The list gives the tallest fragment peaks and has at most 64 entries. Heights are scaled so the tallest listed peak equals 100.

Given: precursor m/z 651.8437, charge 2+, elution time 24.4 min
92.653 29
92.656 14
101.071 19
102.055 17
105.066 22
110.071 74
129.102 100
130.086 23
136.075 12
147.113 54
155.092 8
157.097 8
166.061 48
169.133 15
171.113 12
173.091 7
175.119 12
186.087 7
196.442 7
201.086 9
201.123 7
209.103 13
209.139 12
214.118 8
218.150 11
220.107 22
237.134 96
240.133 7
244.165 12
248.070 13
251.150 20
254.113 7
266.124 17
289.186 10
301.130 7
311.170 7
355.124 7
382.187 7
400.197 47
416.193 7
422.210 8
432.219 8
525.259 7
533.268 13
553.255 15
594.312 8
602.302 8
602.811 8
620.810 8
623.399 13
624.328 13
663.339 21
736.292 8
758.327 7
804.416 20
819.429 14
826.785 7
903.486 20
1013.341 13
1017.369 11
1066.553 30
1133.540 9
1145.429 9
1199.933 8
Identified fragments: y1 = 147.113, y4 = 432.219, y5 = 533.268, y8 = 804.416, y9 = 903.486, y10 = 1066.553, y11^2+ = 602.302, b2 = 237.134, b3 = 400.197, y1-18 = 129.102, y1-17 = 130.086, b3-18 = 382.187, a2 = 209.139, H immonium = 110.071, Y immonium = 136.075
Call: VHYVGTLTNGNK 99%
Modified residues: none; Precursor error: +0.0 ppm; Intensity explained: 47%; Organism: Sparus aurata; Neutral mass: 1301.673 Da

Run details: The sample under study is from Sparus aurata. Recorded for this sample: material: skin mucus; treatment: hypoxia. Cleaved with trypsin. The peptides were measured on Q Exactive.